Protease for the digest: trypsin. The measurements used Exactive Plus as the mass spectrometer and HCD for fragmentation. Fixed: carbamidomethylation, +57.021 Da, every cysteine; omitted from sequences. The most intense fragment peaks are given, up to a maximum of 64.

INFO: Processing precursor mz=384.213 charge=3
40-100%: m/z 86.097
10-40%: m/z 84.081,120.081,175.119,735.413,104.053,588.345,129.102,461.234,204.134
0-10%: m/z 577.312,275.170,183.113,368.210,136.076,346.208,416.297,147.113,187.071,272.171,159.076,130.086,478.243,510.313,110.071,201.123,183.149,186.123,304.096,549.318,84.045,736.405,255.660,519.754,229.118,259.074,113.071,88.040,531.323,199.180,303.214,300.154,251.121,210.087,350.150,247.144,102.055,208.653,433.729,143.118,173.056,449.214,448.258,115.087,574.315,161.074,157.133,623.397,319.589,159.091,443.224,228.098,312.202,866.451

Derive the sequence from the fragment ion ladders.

The precursor's neutral mass is 1149.617 Da, given m/z 384.213 and charge 3+.

y series, read from the C-terminus, beginning at water plus a proton (19.018):
y1 147.113: +128.095 = K
y2 204.134: +57.021 = G
y3 275.170: +71.036 = A
y4 346.208: +71.038 = A
y5 461.234: +115.026 = D
y6 574.315: +113.081 = L/I
Difference between MH+ and the last y ion: 576.31 = unidentified residues

We read the b series from the N-terminus, starting from a proton (1.007):
b(n) 478.243: +477.236 = unidentified residues
b(n) 577.312: +99.069 = V

Result: [gap 477.236]VLDAAGK, incomplete where a mass is shown. Any L could be I.

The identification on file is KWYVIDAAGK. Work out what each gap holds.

477.236 Da is KWY, whose residues add up to 477.238.
Its calculated mass is 1149.618 Da, and the precursor gives 1149.617.

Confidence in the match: 99%
What each peak is: 147.11 y1 | 204.13 y2 | 275.17 y3 | 346.21 y4 | 461.23 y5 | 574.32 y6 | 478.24 b3 | 577.31 b4 | 129.10 y1-H2O | 130.09 y1-NH3 | 186.12 y2-H2O | 443.22 y5-H2O | 549.32 a4 | 159.08 internal DA-CO | 187.07 internal DA | 201.12 internal ID-CO | 229.12 internal ID | 300.15 internal IDA | 350.15 internal WY | 449.21 internal WYV | 84.08 immonium K-NH3 | 86.10 immonium L/I | 88.04 immonium D | 136.08 immonium Y | 159.09 immonium W